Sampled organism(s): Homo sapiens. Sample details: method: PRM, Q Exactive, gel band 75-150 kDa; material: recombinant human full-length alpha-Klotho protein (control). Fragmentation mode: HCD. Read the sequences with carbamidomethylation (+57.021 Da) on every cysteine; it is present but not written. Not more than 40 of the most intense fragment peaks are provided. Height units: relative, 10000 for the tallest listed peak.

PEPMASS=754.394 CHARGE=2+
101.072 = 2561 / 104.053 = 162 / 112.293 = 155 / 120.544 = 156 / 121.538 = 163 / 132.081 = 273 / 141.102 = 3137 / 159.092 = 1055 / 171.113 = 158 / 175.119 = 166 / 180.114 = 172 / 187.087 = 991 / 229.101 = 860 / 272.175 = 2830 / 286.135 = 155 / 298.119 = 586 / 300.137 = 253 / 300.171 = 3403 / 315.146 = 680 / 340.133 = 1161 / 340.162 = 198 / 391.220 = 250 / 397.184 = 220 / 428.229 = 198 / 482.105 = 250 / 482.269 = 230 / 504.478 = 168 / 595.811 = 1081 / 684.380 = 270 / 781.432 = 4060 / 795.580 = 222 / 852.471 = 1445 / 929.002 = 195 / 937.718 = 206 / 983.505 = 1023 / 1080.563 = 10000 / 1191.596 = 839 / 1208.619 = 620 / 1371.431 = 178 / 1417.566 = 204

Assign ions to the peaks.
175.12 = y1, 272.18 = y2, 684.38 = y6, 781.43 = y7, 391.22 = y7 2+, 852.47 = y8, 983.51 = y9, 1080.56 = y10, 1208.62 = y11, 300.17 = b2, 428.23 = b3, 1191.60 = y11-NH3, 171.11 = int(GL), 229.10 = int(PM), 300.14 = int(PMA), 315.15 = int(WQ), 340.16 = int(PNQ), 397.18 = int(PNQG), 101.07 = immonium Q, 104.05 = immonium M, 159.09 = immonium W

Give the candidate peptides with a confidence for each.
LWQPMAPNQGLPR
How sure: 99%

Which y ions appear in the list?
y1, y2, y6, y7, y8, y9, y10 and y11.

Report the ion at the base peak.
Ion: y10. m/z: 1080.563. Corresponds to the last 10 residues (PMAPNQGLPR), charge 1+.

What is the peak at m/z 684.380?
At m/z 684.380 the ion is y6, which denotes the last 6 residues (NQGLPR), charge 1+.